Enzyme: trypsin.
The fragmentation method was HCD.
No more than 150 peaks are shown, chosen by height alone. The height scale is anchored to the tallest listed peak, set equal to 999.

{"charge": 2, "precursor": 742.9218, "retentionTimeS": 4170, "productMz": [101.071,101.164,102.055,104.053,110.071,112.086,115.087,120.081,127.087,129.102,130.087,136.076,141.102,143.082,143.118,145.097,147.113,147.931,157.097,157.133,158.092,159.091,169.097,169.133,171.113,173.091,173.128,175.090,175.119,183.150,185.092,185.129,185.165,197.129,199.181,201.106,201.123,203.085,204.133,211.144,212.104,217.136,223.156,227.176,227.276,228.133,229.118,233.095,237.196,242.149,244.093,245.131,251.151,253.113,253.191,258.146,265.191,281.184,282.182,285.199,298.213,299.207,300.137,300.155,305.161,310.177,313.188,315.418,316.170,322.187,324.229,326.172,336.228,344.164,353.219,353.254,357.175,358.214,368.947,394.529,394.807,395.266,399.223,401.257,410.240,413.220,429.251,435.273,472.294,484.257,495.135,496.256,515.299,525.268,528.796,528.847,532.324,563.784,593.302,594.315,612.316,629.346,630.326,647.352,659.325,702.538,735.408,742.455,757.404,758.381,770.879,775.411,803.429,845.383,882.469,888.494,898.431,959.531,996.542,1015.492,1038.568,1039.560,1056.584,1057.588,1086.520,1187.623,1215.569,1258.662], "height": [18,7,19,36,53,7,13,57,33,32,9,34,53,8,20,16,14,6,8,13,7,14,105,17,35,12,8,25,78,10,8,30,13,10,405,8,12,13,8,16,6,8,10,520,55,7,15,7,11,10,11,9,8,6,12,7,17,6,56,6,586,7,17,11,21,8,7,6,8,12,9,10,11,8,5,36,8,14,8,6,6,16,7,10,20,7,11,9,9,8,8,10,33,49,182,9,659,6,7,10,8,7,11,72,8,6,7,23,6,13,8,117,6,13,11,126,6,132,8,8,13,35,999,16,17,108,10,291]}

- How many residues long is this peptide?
  Peptide length = 13 residues.

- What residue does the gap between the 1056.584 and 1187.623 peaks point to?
  The residue mass of methionine (M) is 131.040, which matches the gap of 131.039.

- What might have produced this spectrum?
  LIAMPALQDPIFR - very high, 99%

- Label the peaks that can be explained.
  175.12: y1; 322.19: y2; 435.27: y3; 532.32: y4; 647.35: y5; 775.41: y6; 888.49: y7; 959.53: y8; 1056.58: y9; 528.80: y9^2; 1187.62: y10; 594.32: y10^2; 1258.66: y11; 227.18: b2; 298.21: b3; 429.25: b4; 158.09: y1-NH3; 305.16: y2-NH3; 515.30: y4-NH3; 629.35: y5-H2O; 630.33: y5-NH3; 757.40: y6-H2O; 758.38: y6-NH3; 1038.57: y9-H2O; 1039.56: y9-NH3; 199.18: a2; 401.26: a4; 141.10: int PA-CO; 157.13: int IA-CO; 169.10: int PA; 175.09: int AM-CO; 183.15: int PI-CO; 185.13: int IA; 203.09: int AM; 211.14: int PI; 242.15: int LQ; 244.09: int QD; 282.18: int PAL; 300.14: int AMP; 313.19: int ALQ; 316.17: int IAM; 326.17: int DPI; 357.18: int LQD; 358.21: int PIF; 410.24: int PALQ; 413.22: int IAMP; 525.27: int PALQD; 101.07: immonium Q; 104.05: immonium M; 112.09: immonium R-NH3; 120.08: immonium F; 1057.59: y9 13C

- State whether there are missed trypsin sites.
  None present.

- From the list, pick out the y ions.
  y1, y2, y3, y4, y5, y6, y7, y8, y9, y10 and y11.

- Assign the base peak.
  The m/z 1056.584 peak is y9, meaning the last 9 residues (PALQDPIFR), charge 1+.

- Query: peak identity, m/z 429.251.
  Peak m/z 429.251 -> b4: the first 4 residues (LIAM), charge 1+.